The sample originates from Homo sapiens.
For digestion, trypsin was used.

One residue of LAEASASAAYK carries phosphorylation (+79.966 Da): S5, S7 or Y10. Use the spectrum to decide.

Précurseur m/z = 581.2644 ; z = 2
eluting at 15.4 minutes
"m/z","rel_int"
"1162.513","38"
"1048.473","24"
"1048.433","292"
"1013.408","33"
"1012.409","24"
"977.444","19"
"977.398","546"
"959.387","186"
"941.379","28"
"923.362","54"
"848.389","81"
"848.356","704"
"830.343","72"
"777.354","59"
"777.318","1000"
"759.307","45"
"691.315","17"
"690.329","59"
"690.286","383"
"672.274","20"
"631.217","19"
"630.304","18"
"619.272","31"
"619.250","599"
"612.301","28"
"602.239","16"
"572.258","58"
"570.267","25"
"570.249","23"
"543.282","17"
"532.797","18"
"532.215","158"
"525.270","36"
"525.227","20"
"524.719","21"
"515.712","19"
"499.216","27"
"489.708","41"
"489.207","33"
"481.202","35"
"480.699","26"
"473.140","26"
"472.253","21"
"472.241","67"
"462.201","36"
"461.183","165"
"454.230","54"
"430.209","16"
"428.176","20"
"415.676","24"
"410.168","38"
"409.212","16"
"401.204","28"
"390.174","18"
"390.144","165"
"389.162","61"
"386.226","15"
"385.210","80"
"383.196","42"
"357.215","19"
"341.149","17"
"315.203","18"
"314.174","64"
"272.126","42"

Checked against y2 at 390.144, y3 at 461.183 and y4 at 532.215: Y10 fits, no fit for S7. The ion evidence from y2 at 390.144, y5 at 619.250 and y6 at 690.286 matches a modified Y10 and not a modification on S5. Y10 is the site: LAEASASAAY(ph)K.

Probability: 0.99
Fragment annotation:
m/z 390.144: y2
m/z 461.183: y3
m/z 532.215: y4
m/z 619.250: y5
m/z 690.286: y6
m/z 777.318: y7
m/z 389.162: y7++
m/z 848.356: y8
m/z 977.398: y9
m/z 489.207: y9++
m/z 1048.433: y10
m/z 524.719: y10++
m/z 314.174: b3
m/z 385.210: b4
m/z 472.241: b5
m/z 543.282: b6
m/z 630.304: b7
m/z 672.274: y6-H2O
m/z 759.307: y7-H2O
m/z 830.343: y8-H2O
m/z 415.676: y8-H2O++
m/z 959.387: y9-H2O
m/z 515.712: y10-H2O++
m/z 454.230: b5-H2O
m/z 525.270: b6-H2O
m/z 612.301: b7-H2O
m/z 357.215: a4
m/z 572.258: precursor-H2O++
m/z 272.126: internal AEA
m/z 473.140: internal SAAY(ph)